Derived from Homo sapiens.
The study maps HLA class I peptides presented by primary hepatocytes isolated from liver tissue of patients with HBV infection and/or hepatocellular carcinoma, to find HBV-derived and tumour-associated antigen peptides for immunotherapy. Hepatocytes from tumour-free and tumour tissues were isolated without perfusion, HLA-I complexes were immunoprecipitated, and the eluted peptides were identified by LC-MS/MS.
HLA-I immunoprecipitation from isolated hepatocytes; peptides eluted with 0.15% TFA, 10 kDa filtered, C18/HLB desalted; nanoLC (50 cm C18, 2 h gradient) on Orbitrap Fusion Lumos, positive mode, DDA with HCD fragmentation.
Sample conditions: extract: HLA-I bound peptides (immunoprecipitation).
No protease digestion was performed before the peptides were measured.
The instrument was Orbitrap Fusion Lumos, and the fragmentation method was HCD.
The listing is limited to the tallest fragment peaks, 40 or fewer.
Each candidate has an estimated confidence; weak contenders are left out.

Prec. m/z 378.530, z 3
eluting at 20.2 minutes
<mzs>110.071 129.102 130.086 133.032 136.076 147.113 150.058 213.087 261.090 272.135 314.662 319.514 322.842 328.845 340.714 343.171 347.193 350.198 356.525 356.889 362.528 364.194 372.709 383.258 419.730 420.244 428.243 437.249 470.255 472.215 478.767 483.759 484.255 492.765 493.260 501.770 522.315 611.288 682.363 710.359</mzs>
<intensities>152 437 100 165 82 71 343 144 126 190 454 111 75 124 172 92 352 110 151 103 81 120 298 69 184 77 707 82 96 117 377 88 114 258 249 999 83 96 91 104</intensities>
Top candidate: RDAERVKEM
Match probability: 0.99
Theoretical neutral mass: 1132.5659 Da
Backbone bonds with an ion: 7 of 8
Source protein: Cell division cycle 5-like protein (CDC5L, Q99459)
Position in protein: 526-534
Taxon: Homo sapiens
Observed mass: 1132.568 Da
Order not fixed by the main ion series: R1-D2
Peak annotations: 428.243 = b7 2+, 314.662 = b5 2+, 150.058 = y1, 492.765 = b8 2+, 272.135 = b2, 419.730 = b7-NH3 2+, 261.090 = y2-H2O, 364.194 = b6 2+, 472.215 = b4, 484.255 = b8-NH3 2+, 710.359 = b6-NH3, 611.288 = b5-NH3, 343.171 = b3, 483.759 = b8-H2O 2+